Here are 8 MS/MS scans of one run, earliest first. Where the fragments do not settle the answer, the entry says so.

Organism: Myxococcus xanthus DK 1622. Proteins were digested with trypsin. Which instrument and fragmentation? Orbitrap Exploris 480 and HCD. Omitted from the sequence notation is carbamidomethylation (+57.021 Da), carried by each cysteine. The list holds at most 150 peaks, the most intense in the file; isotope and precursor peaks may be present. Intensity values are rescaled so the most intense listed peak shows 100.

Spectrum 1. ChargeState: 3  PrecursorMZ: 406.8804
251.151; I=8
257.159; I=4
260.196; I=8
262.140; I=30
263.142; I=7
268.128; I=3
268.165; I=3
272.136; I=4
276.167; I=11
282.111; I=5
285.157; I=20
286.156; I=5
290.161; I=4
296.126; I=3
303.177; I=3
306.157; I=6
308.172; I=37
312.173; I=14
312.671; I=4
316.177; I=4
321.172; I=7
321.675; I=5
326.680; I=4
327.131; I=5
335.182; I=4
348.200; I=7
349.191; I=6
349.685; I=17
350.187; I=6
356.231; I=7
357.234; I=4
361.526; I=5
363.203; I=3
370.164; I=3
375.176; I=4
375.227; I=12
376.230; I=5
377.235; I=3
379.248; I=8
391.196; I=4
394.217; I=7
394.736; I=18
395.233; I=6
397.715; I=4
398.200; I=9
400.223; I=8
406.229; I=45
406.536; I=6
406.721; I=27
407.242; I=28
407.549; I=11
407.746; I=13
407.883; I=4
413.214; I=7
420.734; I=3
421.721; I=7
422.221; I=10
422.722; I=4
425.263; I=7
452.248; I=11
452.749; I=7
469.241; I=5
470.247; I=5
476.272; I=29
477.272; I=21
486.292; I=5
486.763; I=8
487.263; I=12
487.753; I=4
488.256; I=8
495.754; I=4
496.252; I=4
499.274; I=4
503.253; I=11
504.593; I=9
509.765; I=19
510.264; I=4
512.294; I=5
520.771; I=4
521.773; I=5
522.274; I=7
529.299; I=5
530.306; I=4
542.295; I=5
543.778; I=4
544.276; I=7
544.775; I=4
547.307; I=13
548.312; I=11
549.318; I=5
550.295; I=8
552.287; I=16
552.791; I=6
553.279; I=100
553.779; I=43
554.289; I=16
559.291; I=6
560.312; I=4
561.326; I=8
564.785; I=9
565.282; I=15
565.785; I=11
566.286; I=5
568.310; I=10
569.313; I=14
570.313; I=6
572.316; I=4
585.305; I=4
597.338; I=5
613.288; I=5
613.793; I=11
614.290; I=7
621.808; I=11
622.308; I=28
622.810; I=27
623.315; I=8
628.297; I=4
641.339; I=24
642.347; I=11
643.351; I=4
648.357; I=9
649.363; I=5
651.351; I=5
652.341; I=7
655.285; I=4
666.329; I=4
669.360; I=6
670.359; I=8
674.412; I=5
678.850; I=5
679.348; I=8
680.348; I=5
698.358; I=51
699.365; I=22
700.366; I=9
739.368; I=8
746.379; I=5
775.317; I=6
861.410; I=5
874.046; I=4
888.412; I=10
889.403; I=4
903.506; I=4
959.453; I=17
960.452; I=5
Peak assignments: none
Likeliest peptide: not identified
Neutral mass: 1217.619 Da

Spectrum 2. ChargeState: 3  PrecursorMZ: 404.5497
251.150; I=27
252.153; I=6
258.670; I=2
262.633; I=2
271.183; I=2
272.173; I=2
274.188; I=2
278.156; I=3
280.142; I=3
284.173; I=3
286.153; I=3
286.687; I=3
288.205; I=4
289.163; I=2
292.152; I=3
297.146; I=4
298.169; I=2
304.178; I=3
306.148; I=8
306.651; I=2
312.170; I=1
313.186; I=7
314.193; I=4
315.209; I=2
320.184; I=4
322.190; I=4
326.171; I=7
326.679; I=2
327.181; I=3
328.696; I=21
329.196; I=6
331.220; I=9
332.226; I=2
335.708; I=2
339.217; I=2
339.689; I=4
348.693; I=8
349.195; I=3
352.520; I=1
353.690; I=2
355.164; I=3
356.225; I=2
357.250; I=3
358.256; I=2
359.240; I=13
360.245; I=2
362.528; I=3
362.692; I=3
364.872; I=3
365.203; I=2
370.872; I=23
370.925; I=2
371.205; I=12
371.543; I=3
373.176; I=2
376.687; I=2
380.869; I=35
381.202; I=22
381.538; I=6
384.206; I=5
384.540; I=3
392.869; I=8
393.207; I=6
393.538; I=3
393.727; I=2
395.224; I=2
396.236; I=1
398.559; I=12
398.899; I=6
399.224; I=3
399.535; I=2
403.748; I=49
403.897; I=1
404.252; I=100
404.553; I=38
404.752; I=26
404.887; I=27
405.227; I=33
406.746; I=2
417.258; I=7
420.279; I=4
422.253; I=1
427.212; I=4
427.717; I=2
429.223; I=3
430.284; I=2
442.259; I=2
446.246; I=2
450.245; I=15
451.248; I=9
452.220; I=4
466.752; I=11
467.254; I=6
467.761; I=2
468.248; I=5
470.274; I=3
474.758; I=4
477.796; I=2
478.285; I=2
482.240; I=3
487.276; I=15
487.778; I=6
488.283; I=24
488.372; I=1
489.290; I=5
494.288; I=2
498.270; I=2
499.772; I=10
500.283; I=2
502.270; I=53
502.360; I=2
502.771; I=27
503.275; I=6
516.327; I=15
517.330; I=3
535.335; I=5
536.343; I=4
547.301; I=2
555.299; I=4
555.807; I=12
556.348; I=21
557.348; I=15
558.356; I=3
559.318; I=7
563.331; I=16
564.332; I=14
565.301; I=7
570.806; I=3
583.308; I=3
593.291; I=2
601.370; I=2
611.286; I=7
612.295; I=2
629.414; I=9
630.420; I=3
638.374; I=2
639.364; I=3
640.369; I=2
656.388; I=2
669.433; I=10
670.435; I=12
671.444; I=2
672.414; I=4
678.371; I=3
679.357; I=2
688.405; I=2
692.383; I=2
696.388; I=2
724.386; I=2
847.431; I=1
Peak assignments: y2 at 331.220; y3 at 446.246; y5 at 656.388; y5(2+) at 328.696; y7(2+) at 466.752; y8(2+) at 502.270; y9(2+) at 570.806; y9(3+) at 380.869; b3 at 280.142; b4 at 427.212; y2-NH3 at 314.193; y3-NH3 at 429.223; y5-H2O at 638.374; y5-NH3 at 639.364; y5-NH3(2+) at 320.184; y6-H2O(2+) at 384.206; PID internal at 326.171; y5(2+) isotope at 329.196; y2 isotope at 332.226; y9(3+) isotope at 381.202; y9(3+) 2nd isotope at 381.538; y7(2+) isotope at 467.254; y8(2+) isotope at 502.771; y8(2+) 2nd isotope at 503.275; y5-NH3 isotope at 640.369
Likeliest peptide: AHAFEPIDRR
Confidence in the match: likely, 70%
Competing matches: another sequence or form [unlikely, 30%]
Neutral mass: 1210.627 Da
Another precursor seems to contribute: HIAQLPK, charge 2, m/z 403.75; its peaks: b2 at 251.150; b3 at 322.190; y3 at 357.250; b4 at 450.245; y5 at 556.348; b5 at 563.331; y6 at 669.433

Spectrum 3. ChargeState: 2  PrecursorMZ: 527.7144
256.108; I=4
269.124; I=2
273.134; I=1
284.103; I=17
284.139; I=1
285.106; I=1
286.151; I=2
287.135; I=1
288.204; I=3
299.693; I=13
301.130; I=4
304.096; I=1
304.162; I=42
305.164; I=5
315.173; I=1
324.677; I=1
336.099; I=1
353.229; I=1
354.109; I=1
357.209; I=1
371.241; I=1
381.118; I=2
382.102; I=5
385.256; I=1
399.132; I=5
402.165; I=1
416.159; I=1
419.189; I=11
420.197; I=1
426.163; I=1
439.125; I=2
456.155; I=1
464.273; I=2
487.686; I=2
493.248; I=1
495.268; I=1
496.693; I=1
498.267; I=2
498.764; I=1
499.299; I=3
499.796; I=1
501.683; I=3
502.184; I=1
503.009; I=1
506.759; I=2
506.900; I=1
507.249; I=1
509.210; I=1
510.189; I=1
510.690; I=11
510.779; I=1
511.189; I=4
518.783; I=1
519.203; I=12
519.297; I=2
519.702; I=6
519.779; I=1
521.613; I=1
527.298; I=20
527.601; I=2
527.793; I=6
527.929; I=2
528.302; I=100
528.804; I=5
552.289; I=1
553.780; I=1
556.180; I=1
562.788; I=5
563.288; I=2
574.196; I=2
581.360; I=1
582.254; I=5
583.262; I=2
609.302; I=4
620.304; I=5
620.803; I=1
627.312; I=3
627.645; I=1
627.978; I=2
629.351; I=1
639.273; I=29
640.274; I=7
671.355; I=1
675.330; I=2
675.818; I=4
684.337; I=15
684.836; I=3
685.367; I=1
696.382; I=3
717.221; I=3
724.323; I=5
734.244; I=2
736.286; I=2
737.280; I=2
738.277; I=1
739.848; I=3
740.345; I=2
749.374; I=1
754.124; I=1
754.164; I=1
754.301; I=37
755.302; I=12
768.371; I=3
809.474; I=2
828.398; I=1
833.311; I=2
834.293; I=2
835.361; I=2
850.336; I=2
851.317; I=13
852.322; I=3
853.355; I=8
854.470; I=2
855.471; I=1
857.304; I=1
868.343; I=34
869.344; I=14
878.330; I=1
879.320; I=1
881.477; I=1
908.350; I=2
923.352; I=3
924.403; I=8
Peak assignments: none
Likeliest peptide: not identified
Neutral mass: 1053.414 Da

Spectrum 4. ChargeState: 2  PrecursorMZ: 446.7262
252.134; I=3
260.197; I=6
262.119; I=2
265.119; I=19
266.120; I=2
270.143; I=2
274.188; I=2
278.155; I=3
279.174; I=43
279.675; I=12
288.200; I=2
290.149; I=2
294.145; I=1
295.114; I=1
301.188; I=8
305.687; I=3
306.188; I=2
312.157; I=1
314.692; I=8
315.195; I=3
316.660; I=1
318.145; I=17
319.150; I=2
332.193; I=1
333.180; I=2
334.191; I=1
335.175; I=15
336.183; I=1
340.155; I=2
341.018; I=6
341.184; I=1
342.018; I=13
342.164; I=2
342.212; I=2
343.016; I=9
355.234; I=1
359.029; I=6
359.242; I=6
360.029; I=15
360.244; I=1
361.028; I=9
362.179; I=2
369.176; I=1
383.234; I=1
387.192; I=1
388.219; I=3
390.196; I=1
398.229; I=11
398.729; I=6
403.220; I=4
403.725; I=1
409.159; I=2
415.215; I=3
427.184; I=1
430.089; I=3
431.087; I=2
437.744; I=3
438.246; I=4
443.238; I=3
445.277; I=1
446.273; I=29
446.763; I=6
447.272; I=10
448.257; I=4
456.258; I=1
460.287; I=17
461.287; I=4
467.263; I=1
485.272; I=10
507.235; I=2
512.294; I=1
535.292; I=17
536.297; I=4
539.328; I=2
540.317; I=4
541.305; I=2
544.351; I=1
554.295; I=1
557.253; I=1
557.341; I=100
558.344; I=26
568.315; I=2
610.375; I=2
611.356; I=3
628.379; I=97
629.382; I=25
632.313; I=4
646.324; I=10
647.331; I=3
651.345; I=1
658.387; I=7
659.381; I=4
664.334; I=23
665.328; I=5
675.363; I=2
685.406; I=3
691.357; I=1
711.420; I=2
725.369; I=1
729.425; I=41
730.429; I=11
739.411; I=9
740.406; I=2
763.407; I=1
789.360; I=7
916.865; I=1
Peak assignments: y2 at 278.155; y3 at 335.175; y5 at 535.292; y6 at 664.334; y7 at 763.407; y3-NH3 at 318.145; y6-H2O at 646.324; b3-H2O at 340.155; b4-H2O at 427.184; y3-NH3 isotope at 319.150; y5 isotope at 536.297; y6-H2O isotope at 647.331
Likeliest peptide: EVESLGMK
Confidence in the match: probable, 85%
Competing matches: another sequence or form [unlikely, 15%]
Backbone bonds with an ion: 5 of 7
Neutral mass: 891.438 Da
Order not fixed by the main ion series: S4-L5, M7-K8

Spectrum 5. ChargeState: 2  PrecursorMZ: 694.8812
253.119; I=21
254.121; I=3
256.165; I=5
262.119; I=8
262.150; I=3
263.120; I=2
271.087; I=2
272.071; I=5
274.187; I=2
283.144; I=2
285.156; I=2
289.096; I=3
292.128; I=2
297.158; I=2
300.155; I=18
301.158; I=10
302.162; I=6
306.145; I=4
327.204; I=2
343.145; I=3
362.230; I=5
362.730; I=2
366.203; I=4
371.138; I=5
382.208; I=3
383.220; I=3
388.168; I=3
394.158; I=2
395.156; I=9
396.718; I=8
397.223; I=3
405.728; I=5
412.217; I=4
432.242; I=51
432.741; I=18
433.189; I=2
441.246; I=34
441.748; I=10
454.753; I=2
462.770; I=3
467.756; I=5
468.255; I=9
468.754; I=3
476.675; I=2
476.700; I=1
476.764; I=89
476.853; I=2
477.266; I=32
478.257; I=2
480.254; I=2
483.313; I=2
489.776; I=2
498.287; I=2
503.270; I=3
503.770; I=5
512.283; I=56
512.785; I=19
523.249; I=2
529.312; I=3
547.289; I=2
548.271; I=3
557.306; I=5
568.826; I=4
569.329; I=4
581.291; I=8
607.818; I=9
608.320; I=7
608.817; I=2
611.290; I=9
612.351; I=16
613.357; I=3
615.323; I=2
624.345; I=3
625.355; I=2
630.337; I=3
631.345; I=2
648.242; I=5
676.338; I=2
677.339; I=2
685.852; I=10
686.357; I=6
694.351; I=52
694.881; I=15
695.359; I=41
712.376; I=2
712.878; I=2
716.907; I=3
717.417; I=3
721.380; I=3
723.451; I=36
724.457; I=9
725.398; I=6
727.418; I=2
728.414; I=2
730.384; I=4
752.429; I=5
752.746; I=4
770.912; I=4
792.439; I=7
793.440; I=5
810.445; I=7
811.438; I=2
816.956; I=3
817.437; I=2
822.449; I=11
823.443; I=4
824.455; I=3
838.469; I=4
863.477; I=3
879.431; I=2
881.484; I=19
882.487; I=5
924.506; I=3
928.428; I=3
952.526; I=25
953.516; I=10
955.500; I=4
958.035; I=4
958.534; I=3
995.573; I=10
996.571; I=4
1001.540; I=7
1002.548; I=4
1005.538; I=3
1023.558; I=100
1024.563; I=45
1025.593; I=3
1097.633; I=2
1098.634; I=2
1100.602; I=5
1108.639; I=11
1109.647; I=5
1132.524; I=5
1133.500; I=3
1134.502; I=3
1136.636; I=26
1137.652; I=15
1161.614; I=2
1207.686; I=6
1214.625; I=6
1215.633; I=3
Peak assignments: none
Likeliest peptide: unassigned
Neutral mass: 1387.748 Da

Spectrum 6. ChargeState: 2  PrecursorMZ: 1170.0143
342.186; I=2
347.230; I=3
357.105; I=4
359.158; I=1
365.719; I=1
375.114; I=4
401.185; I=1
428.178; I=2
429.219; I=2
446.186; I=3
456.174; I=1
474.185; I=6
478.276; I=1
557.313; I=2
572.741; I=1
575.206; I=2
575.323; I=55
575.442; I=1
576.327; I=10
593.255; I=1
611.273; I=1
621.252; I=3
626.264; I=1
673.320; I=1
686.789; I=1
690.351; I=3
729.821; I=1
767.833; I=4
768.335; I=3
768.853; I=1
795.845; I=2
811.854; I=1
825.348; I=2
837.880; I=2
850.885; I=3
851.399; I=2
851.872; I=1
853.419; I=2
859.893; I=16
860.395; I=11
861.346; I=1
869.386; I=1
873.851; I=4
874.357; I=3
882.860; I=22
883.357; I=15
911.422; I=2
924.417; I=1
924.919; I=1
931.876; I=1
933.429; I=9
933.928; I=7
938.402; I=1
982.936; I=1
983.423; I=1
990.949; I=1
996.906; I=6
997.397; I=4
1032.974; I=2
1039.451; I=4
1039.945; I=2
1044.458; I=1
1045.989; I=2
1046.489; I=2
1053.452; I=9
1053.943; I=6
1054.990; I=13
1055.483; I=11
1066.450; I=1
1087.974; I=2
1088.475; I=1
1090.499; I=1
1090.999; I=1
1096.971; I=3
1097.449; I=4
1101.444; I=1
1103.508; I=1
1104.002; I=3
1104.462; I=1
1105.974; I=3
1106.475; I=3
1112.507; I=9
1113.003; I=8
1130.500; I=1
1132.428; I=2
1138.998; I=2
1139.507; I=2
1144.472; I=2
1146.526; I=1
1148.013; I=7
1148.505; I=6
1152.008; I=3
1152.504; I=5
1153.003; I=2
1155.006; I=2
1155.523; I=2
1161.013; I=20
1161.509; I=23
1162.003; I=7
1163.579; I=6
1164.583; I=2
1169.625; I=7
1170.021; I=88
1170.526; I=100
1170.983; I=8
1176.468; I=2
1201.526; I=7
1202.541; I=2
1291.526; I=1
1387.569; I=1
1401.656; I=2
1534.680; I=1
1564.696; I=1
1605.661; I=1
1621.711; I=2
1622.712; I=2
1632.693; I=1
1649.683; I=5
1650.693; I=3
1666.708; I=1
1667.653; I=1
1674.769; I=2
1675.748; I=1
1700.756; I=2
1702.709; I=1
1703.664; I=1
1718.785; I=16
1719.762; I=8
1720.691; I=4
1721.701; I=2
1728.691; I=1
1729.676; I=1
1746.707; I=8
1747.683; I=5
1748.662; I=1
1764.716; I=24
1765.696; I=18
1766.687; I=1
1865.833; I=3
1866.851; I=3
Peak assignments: none
Likeliest peptide: none found
Neutral mass: 2338.014 Da

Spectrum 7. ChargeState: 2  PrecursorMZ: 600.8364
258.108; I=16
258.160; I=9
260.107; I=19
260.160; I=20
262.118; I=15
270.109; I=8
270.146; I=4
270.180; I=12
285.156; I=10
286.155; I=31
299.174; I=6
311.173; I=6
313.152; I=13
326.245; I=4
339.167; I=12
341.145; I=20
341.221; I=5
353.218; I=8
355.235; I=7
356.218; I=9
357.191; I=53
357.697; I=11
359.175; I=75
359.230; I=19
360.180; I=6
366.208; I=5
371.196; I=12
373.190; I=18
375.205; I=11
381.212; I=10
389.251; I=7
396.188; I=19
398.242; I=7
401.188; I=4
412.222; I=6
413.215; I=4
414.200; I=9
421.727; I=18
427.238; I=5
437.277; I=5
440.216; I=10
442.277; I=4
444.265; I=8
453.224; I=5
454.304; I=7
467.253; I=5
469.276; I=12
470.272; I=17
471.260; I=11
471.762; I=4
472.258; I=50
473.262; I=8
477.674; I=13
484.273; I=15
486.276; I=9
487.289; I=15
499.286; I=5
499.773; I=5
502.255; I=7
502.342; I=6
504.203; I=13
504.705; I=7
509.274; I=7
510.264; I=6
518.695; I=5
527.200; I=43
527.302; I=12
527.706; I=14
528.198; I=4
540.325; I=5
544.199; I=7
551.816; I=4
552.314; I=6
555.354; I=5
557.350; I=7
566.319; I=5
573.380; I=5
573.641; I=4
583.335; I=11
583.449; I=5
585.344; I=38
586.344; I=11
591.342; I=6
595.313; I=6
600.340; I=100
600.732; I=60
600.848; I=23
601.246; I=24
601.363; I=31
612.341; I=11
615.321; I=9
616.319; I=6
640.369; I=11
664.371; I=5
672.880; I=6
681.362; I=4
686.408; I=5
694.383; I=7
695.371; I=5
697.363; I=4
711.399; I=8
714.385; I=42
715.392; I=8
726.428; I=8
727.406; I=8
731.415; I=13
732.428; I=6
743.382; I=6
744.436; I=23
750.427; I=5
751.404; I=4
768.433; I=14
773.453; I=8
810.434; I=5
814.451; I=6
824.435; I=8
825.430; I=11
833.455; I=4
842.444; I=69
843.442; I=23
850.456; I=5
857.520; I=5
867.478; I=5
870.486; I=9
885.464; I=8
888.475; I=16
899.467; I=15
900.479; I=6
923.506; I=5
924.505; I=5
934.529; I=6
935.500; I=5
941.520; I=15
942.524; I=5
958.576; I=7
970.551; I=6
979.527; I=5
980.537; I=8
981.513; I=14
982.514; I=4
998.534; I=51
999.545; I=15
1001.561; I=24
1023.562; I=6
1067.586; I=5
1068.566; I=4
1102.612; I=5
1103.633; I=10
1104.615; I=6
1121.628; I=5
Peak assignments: none
Likeliest peptide: unidentified
Neutral mass: 1199.658 Da

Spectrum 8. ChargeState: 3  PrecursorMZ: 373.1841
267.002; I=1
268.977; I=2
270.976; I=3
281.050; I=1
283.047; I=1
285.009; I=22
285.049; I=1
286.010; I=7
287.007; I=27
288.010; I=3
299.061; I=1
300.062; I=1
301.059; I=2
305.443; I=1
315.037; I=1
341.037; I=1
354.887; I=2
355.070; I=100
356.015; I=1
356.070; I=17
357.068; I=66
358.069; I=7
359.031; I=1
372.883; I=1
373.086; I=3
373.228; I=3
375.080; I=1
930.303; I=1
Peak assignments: none
Likeliest peptide: unknown
Neutral mass: 1116.530 Da